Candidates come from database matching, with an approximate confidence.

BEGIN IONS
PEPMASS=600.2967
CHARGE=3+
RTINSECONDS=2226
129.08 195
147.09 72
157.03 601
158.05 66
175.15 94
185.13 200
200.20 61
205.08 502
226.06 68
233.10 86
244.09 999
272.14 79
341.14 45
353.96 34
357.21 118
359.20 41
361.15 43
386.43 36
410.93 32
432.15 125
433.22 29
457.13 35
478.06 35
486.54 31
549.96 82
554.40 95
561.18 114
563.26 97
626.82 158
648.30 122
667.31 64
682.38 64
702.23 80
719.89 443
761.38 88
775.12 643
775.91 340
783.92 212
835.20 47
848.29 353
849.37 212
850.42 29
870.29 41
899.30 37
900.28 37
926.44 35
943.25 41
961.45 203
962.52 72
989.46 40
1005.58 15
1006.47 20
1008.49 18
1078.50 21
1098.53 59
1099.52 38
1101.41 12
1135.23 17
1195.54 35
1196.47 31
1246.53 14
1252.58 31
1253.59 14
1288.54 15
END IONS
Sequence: TMQGEGPHLSLSEAVSR, 99%
Mods: none
Formula: C74H123N23O27S
Monoisotopic mass: 1797.8679 Da
Precursor mass error: +0.2 ppm
Intensity explained: 67%
Precursor neutral mass: 1797.868 Da
Order not shown by the fragments: T1-M2, Q3-E5, A14-S16
Fragment matches:
m/z 157.03: y1-H2O
m/z 175.15: y1
m/z 205.08: a2
m/z 233.10: b2
m/z 244.09: y2-H2O
m/z 432.15: y4
m/z 433.22: y4 isotope
m/z 549.96: y10 2+
m/z 561.18: y5
m/z 626.82: y12 2+
m/z 648.30: y6
m/z 682.38: y13-H2O 2+
m/z 719.89: y14 2+ or b14 2+
m/z 761.38: y7
m/z 775.12: y15-H2O 2+
m/z 783.92: y15 2+
m/z 848.29: y8
m/z 961.45: y9
m/z 962.52: y9 isotope
m/z 1098.53: y10
m/z 1099.52: y10 isotope
m/z 1195.54: y11
m/z 1196.47: y11 isotope
m/z 1252.58: y12
m/z 1253.59: y12 isotope

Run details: This sample is of Xenopus laevis origin. Digested with trypsin. Instrument and fragmentation method: Orbitrap Fusion, HCD. Fragment masses are of low resolution, good to about 0.5 m/z.